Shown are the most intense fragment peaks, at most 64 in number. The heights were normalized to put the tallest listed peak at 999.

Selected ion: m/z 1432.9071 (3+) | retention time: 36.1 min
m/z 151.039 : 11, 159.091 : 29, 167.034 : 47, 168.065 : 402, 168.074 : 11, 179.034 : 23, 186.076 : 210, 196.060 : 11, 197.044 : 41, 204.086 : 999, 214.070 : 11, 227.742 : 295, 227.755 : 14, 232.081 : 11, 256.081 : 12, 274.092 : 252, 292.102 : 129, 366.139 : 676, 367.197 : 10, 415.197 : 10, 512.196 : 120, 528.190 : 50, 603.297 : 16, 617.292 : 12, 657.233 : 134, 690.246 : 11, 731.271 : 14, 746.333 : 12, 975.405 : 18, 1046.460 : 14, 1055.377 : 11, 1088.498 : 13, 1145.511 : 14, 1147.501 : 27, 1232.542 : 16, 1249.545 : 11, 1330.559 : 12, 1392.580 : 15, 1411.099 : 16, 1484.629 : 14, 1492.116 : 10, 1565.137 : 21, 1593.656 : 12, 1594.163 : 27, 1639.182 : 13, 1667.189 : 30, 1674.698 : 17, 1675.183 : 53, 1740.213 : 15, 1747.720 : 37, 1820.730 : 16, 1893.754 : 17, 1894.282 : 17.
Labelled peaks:
m/z 159.091: W immonium
m/z 168.065: HexNAc-2H2O
m/z 186.076: HexNAc-H2O
m/z 204.086: HexNAc
m/z 274.092: NeuAc-H2O
m/z 292.102: NeuAc
m/z 366.139: HexHexNAc
m/z 367.197: y3
m/z 415.197: b3
m/z 512.196: HexHexNAcFuc
m/z 528.190: Hex2HexNAc
m/z 617.292: y5
m/z 657.233: HexHexNAcNeuAc
m/z 746.333: y6
m/z 975.405: y8
m/z 1088.498: y9
m/z 1145.511: y10
m/z 1147.501: Y1^2+
m/z 1232.542: y11
m/z 1392.580: y12
m/z 1411.099: Y4^2+
m/z 1492.116: Y5^2+
Suggested sequence: LDWLGNC[+57.0215]SGLNDESYGYK with an N-glycan of about 2206 Da, composition not settled - 90%
Observed mass: 4295.699 Da

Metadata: Cleaved with trypsin. The peptide ions were fragmented by HCD.